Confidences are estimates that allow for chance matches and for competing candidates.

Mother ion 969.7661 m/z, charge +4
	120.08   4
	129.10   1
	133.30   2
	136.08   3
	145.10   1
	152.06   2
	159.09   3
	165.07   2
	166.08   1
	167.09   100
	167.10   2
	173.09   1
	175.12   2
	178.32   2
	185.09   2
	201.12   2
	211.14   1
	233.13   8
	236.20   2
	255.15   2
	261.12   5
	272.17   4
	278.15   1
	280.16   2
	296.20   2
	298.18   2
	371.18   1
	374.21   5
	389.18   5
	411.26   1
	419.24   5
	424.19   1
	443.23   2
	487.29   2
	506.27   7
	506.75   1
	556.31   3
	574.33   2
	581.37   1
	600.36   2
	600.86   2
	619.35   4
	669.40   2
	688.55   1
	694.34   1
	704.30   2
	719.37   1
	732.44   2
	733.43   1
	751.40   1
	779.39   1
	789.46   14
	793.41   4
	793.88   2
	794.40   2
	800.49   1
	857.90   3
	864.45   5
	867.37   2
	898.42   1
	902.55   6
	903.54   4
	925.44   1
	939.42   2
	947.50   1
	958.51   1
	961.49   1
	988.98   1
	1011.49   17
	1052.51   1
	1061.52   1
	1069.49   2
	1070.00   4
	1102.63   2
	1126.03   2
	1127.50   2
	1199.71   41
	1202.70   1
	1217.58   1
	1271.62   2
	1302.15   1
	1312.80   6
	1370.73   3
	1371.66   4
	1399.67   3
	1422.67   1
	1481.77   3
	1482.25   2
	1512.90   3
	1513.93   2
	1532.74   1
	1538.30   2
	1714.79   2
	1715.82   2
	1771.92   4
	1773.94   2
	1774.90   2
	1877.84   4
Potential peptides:
#1 LLSHDQVAM[Oxidation]PYQWEYPYLLSILPSLLGLLSFPR | 99%
Modifications: oxidation on M9
Chemical formula: C185H279N41O48S
Matched intensity: 53%
Bonds covered: 21 of 32
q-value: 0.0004
Protein: Protein jagunal homolog 1 (JAGN1, Q8N5M9)
Observed mass: 3875.035 Da
Order not fixed by the main ion series: L1-Q6, P10-Y11, W13-E14, P16-Y17, S20-I21, P23-L25
Fragment ions:
175.12,y1
272.17,y2
419.24,y3
506.27,y4
619.35,y5
732.44,y6
789.46,y7
902.55,y8
1199.71,y11
600.36,y11^2
1312.80,y12
1512.90,y14
694.34,b6
793.41,b7
864.45,b8
1011.49,b9
1271.62,b11
1399.67,b12
1714.79,b14
857.90,b14^2
1877.84,b15
939.42,b15^2
1069.49,b17^2
1126.03,b18^2
255.15,y2-NH3
296.20,b3-H2O
1217.58,b20-NH3^2
185.09,int PS
201.12,int LS
211.14,int LP
233.13,int PY-CO
261.12,int PY
280.16,int LPS-H2O
298.18,int LPS
374.21,int PYL
389.18,int PYQ
411.26,int SILP
424.19,int YPY
487.29,int PYLL
574.33,int PYLLS
704.30,int PYQWE
867.37,int PYQWEY
120.08,imm(F)
136.08,imm(Y)
159.09,imm(W)
600.86,y11^2+i
1070.00,b17^2+i

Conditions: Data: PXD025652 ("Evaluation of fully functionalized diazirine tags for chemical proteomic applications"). In terms of species, the sample is from Homo sapiens. Digestion was done with trypsin. How were the spectra acquired? On Orbitrap Fusion Lumos, using HCD.